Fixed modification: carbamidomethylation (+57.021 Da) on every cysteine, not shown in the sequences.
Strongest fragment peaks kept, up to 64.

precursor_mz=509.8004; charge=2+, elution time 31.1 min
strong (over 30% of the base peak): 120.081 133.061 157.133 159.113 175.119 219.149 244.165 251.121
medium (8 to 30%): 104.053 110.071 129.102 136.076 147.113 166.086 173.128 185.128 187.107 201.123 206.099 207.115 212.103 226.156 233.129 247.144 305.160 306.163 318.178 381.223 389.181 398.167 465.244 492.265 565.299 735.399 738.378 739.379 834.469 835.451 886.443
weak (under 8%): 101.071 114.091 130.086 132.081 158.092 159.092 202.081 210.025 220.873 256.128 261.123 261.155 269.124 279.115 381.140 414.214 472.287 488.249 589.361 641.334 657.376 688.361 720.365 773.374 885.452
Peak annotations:
y1 +K	147.113
y5	565.299
y7 +GL	735.399
y8 +V	834.469
b2 +AL	185.128
y1-H2O	129.102
y1-NH3	130.086
a2	157.133
immonium Y	136.076
Call: ALVGLPASYK (75%)
Neutral mass: 1017.586 Da

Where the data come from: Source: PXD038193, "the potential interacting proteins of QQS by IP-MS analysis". Taxonomy: Arabidopsis thaliana. Sample details: material: anthers; time: flower stage 12-15; genotype: QQS overexpression (35S:QQS-GFP); extract: anti-GFP immunoprecipitation. Digestion protease: trypsin. Instrument and fragmentation method: LTQ, HCD.